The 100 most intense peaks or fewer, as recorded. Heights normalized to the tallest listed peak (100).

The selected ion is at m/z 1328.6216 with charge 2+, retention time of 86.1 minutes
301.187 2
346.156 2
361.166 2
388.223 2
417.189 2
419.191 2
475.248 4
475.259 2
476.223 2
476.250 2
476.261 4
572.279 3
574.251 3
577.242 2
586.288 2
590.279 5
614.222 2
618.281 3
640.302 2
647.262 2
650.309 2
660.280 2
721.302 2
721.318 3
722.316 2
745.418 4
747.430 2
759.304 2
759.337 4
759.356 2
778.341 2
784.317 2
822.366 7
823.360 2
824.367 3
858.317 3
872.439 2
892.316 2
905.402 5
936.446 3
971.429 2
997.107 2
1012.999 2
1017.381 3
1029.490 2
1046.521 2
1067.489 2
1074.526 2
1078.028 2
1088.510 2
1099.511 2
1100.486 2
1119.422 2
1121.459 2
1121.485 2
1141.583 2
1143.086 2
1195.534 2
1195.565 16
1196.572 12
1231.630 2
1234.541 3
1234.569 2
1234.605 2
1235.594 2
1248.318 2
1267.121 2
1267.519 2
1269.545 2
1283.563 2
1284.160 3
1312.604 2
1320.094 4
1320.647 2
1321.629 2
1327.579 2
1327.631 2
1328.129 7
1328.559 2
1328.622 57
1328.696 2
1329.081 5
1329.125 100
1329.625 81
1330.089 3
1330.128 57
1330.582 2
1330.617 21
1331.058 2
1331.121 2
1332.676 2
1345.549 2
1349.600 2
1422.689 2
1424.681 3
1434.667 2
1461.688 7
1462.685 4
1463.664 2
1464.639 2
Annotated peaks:
  1329.13 p^2+i
  1329.63 p^2+2i
  1328.62 p^2
  1330.13 p^2+3i
  1195.57 y11
  1196.57 y11+i
  1461.69 b13
  822.37 y8
  905.40 b8
  590.28 y6
  475.25 y5
  759.34 b7-H2O
  1462.69 b13+i
  721.32 y7
  301.19 y3
  722.32 y7+i
  1422.69 y13
  388.22 y4
  1121.49 b10
  476.25 y5+i
  1234.57 b11
Hits:
  C[+71.0371]ELSSSVQTDINLPYLTMDSSGPK (very strong)
Elemental formula: C112H182N28O42S2; Calculated mass: 2655.2408 Da; Precursor error: -4.6 ppm; Intensity explained: 66%; Cleavages seen: 10 of 23; From protein: Stress-70 protein, mitochondrial (HSPA9, P38646); Residues: 317-340; Precursor neutral mass: 2655.229 Da

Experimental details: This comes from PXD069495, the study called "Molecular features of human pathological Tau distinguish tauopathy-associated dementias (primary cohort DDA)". The material is from Homo sapiens. Proteolysis was carried out with trypsin. The experiment used timsTOF Pro as its mass spectrometer.